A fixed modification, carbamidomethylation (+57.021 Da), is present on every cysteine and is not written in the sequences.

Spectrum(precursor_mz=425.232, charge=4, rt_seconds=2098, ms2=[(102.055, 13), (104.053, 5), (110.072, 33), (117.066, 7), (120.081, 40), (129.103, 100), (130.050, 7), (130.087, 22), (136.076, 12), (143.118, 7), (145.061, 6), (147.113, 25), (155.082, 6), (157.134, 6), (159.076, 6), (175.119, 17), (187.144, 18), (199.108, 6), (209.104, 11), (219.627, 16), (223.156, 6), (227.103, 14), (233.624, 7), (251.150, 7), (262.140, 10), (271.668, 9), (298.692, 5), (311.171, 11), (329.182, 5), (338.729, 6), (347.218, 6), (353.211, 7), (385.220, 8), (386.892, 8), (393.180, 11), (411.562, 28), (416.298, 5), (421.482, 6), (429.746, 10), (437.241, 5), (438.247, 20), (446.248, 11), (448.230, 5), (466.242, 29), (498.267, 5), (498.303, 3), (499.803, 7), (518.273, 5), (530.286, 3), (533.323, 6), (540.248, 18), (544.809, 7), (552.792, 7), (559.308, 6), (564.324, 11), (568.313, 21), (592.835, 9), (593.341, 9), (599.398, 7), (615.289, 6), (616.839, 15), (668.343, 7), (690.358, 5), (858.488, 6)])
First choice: (ac)-SKAHPPELKKFMDK (confidence 0.99)
Mods: acetylation on the N-terminus
Calculated monoisotopic mass: 1696.8971 Da
Share of listed intensity explained: 63%
Bond coverage: 9 of 13
Neutral mass: 1696.899 Da
Assigned peaks:
* 129.103 = y1-H2O
* 120.081 = imm. F
* 110.072 = imm. H
* 466.242 = b4
* 411.562 = y10³⁺
* 147.113 = y1
* 130.087 = y1-NH3
* 568.313 = y9²⁺
* 438.247 = a4
* 540.248 = y4
* 616.839 = y10²⁺
* 227.103 = internal-PE
* 102.055 = a1
* 209.104 = internal-AH
* 311.171 = b3-H2O
* 393.180 = y3
* 262.140 = y2
* 386.892 = b10³⁺
* 233.624 = b4²⁺
* 668.343 = y5
* 130.050 = b1
* 559.308 = y9-H2O²⁺
* 199.108 = internal-PE-CO
* 448.230 = b4-H2O
* 437.241 = internal-PPEL
* 104.053 = imm. M
* 329.182 = b3

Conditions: Biological source: Homo sapiens. The study develops serial RNA interactome capture (serIC), repeated oligo-dT purification of UV-crosslinked poly(A) RNA-protein complexes, and applies it to nuclei of proliferating K562 cells to define the nuclear RNA-binding proteome. UV-crosslinked samples are compared with non-crosslinked controls across several replicate experiments. Whole proteomes of nuclear and cytoplasmic fractions are also measured for protein abundance. Peptides were generated by digestion with trypsin. Fragmentation = HCD.